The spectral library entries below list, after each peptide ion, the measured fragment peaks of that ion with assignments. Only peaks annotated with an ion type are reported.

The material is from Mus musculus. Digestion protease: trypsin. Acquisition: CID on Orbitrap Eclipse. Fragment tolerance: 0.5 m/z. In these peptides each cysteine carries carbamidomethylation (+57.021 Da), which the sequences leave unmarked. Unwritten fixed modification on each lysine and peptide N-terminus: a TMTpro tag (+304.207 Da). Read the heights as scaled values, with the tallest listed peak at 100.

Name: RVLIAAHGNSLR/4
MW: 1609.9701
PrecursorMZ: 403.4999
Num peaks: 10
175.1 8 y1
342.3 11 y6++
356.1 31 b7+++
375.2 15 y3
429.4 10 b5++
465.0 100 b6++
469.8 15 y9++
489.5 12 y4
546.4 45 y5
547.5 6 y5 isotope
How sure: very strong, 99%

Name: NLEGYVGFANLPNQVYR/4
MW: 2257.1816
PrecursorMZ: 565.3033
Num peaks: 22
331.5 12 b3++ or y5-H2O++
338.3 6 y2
389.0 37 y6++
441.5 31 b5++
491.1 56 b6++
532.5 7 b2
592.9 8 b8++
611.4 11 y10++
640.3 100 y11++
661.5 12 b3
685.5 9 b10++
689.4 14 y12++
718.5 16 b4
719.5 6 b4 isotope
742.2 32 b11++
776.5 34 y6
777.5 14 y6 isotope
799.9 23 y14++
881.6 21 b5
882.6 9 b5 isotope
889.5 3 y7
980.7 2 b6
How sure: very strong, 99%